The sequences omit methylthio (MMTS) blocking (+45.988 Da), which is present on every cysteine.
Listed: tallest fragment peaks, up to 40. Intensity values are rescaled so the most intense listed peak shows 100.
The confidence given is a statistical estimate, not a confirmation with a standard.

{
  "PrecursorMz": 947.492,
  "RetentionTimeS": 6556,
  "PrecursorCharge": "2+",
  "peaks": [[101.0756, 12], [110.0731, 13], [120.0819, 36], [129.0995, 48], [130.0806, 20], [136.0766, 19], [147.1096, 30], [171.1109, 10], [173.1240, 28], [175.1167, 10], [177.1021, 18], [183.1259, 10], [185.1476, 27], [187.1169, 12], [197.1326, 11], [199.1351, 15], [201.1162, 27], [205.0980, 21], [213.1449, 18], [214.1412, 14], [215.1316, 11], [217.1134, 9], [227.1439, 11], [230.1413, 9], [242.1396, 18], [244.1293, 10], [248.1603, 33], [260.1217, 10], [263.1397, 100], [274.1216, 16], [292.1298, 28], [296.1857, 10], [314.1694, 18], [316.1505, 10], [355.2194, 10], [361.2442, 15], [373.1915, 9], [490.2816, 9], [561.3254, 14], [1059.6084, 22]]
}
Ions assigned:
ion	m/z
y2 +TK	248.1603
y3 +L	361.2442
y4 +E	490.2816
y5 +A	561.3254
y10	1059.6084
b2 +GF	205.0980
b3 +S	292.1298
b3-H2O	274.1216
a2	177.1021
DVV internal	314.1694
SID internal	316.1505
F immonium	120.0819
Leading candidate: GFSIDDTVGKDVVAELTK
Estimated probability: 0.90
PTMs: none
Share of listed intensity explained: 31%
Bond coverage: 7 of 17
Precursor neutral mass: 1892.969 Da
Order taken from the database: G1-F2, I4-V8, G9-V13, T17-K18

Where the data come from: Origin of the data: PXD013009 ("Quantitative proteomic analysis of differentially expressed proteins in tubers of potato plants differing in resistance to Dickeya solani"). Sampled organism(s): Solanum tuberosum. Sample details: material: tuber tissue. Proteolysis: trypsin. Which instrument? Q Exactive.